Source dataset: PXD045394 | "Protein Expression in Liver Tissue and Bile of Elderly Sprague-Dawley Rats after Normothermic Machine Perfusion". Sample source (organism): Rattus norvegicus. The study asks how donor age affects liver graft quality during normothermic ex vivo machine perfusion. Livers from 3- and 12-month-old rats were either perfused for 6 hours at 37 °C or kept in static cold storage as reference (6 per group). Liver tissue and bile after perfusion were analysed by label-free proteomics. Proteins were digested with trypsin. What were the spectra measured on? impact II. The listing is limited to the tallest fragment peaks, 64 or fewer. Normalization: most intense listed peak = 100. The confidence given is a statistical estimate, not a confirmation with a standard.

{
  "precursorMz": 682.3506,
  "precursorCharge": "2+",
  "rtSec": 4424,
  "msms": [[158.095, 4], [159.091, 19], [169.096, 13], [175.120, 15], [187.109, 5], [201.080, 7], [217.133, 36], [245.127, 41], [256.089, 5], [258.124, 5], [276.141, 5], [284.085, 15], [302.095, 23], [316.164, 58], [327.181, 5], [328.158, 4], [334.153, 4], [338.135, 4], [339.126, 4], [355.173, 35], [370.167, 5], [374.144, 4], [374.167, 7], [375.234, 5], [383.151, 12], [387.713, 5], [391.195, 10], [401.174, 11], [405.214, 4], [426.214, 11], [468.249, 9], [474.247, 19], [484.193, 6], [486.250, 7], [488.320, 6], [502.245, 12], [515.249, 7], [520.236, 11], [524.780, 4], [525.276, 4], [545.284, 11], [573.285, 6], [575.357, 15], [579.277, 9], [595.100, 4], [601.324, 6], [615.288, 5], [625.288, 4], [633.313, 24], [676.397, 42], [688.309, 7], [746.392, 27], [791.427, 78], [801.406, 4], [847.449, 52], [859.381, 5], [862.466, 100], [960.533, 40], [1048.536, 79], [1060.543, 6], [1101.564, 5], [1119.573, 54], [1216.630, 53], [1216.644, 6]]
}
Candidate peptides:
* FPAWADTSILSR - confident, 99%
Mods: none | Formula: C63H94N16O18 | Bonds covered: 10 of 11 | From protein: Methylmalonate-semialdehyde/malonate-semialdehyde dehydrogenase [acylating], mitochondrial (Aldh6a1, Q02253) | Residues: 90-101 | Neutral mass: 1362.687 Da
Matched peaks: y1-NH3 158.095, immonium W 159.091, int PA 169.096, y1 175.120, a2 217.133, b2 245.127, int AW 258.124, b3 316.164, y3 375.234, int PAWA 426.214, a4 474.247, y4 488.320, b4 502.245, y9++ 524.780, y9++ 13C 525.276, a5 545.284, b5 573.285, y5 575.357, y6 676.397, b6 688.309, y7 791.427, y8 862.466, y9 1048.536, y10-H2O 1101.564, y10 1119.573, y11 1216.630